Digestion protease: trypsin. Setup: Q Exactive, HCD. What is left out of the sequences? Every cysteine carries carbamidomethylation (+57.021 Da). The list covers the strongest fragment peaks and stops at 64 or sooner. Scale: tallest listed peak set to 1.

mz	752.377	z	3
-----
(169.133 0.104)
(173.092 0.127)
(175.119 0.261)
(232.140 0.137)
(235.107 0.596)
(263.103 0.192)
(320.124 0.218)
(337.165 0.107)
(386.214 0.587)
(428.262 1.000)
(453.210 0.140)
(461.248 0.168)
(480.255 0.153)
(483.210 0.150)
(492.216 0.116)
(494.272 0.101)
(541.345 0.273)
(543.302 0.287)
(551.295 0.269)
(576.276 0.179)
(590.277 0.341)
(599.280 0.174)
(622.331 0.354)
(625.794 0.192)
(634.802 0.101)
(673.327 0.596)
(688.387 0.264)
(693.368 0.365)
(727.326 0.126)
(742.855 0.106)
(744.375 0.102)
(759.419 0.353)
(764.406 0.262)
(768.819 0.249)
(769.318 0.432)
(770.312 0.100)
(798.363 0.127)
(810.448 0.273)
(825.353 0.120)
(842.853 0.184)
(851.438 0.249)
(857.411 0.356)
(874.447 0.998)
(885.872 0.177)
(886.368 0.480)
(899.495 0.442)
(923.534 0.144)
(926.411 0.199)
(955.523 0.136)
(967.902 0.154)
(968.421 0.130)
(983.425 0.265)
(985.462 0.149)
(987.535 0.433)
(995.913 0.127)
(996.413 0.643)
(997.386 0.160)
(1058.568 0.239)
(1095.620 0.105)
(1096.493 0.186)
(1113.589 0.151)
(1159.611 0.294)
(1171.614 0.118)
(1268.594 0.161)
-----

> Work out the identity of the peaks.
- y1+, 175.119
- y2+, 232.140
- y4+, 428.262
- y5+, 541.345
- y6+, 688.387
- y7+, 759.419
- y8+, 874.447
- y9+, 987.535
- y9++, 494.272
- y10+, 1058.568
- y11+, 1159.611
- b4+, 453.210
- b7+, 825.353
- b8+, 926.411
- b9+, 983.425
- b9++, 492.216
- b11++, 599.280
- b12+, 1268.594
- b12++, 634.802
- y8-CH4SO+, 810.448
- y8-NH3+, 857.411
- y9-CH4SO+, 923.534
- y11-CH4SO+, 1095.620
- b9-H2O++, 483.210
- b11-H2O++, 590.277
- b12-H2O++, 625.794
- TA internal, 173.092

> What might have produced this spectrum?
* SVHEPM(ox)QTGITAIDAM(ox)IPVGR (confidence 99%)